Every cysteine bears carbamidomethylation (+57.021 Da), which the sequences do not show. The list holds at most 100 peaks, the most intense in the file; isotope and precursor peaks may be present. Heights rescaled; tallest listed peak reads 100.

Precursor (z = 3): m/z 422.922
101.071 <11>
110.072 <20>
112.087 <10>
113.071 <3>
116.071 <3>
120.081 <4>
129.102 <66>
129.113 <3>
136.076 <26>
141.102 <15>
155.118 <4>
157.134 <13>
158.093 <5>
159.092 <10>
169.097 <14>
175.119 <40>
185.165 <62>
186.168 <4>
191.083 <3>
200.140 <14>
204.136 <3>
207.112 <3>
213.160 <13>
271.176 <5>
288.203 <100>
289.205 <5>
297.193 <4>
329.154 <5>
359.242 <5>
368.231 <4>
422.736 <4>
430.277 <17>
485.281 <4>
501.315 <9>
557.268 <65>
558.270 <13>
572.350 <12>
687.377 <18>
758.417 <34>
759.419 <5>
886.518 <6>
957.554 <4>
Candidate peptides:
- IVPAKADAAAALR [secure]
Modifications: none
Chemical formula: C56H99N17O16
Explained intensity: 61%
Backbone bonds with an ion: 11 of 12
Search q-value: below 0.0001
Residues the ladder does not order: I1-V2
Annotation: Imm-R-NH3 112.087, Imm-R 129.113, internal PA-CO 141.102, y1-NH3 158.093, internal PA 169.097, y1 175.119, a2 185.165, a2 isotope 186.168, internal AK 200.140, b2 213.160, y2-NH3 271.176, y2 288.203, y2 isotope 289.205, internal PAK 297.193, y3 359.242, internal PAKA 368.231, y4 430.277, y5 501.315, y6 572.350, y7 687.377, y8 758.417, y8 isotope 759.419, y9 886.518, y10 957.554

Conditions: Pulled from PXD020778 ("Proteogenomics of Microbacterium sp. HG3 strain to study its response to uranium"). The biological material was derived from Microbacterium sp. Sample conditions: strain: HG3. Digestion of the proteins employed trypsin. The instrument in this experiment was Q Exactive HF.